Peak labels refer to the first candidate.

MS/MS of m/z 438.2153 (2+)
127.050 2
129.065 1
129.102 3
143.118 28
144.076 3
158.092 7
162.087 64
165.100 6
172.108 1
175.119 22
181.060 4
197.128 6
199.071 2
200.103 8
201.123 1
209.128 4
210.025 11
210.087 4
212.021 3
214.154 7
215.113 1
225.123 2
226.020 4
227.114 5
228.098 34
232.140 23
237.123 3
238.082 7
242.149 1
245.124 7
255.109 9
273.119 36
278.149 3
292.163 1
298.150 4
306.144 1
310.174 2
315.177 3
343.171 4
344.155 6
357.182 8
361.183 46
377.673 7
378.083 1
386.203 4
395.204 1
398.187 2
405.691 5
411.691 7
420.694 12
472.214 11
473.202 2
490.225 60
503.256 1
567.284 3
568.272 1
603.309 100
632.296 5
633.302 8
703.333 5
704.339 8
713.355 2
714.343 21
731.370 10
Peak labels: y1 = 175.119, y2 = 232.140, y3 = 361.183, y4 = 490.225, y5 = 603.309, y6 = 731.370, b2 = 273.119, b3 = 386.203, y1-NH3 = 158.092, y2-NH3 = 215.113, y3-H2O = 343.171, y3-NH3 = 344.155, y4-H2O = 472.214, y4-NH3 = 473.202, y6-H2O = 713.355, y6-NH3 = 714.343, y6-H2O++ = 357.182, b2-H2O = 255.109, a2 = 245.124, internal-QL-CO = 214.154, internal-QL = 242.149
Leading candidate: (+57.02)-SQLEEGR
ID confidence: highly likely
Also possible: none
Modified residues: carbamidomethylation on the N-terminus; Elemental formula: C34H58N12O15; Theoretical neutral mass: 874.4145 Da; Intensity explained: 57%; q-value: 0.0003; Observed mass: 874.416 Da

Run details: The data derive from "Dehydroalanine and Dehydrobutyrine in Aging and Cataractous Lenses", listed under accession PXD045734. Organism(s): Homo sapiens. Conditions of this sample: material: lens fiber cells; extract: urea-insoluble fraction; lens region: outer nucleus. enzyme=trypsin. The mass spectrometer used was Q Exactive, with HCD as the fragmentation method.